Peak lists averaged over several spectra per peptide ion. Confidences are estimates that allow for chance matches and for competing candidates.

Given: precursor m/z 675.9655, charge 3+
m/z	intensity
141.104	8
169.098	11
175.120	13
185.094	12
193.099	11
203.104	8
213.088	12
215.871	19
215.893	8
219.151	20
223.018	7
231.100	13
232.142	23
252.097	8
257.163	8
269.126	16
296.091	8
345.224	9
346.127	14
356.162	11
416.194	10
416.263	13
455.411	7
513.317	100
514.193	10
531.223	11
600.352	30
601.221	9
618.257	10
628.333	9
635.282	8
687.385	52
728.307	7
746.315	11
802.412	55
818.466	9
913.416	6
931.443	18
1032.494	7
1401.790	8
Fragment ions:
513.32	y5
802.41	y8
687.39	y7
600.35	y6
232.14	y2
931.44	y9
346.13	internal TED
175.12	y1
416.26	y4
231.10	internal TE
213.09	internal TE-H2O
185.09	b2
169.10	internal PA
345.22	y3
257.16	y5++
203.10	internal TE-CO
141.10	internal PA-CO
1032.49	y10
Best candidate: SPM(+15.99)NAFDSQTEDSSPAIGR
Confidence: 0.99
Also possible: none found
Monoisotopic mass: 2024.8745 Da
Residues the ladder does not order: S1-P2, M3-Q9

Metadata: The sample material stems from Escherichia coli. Peptide fragmentation: HCD.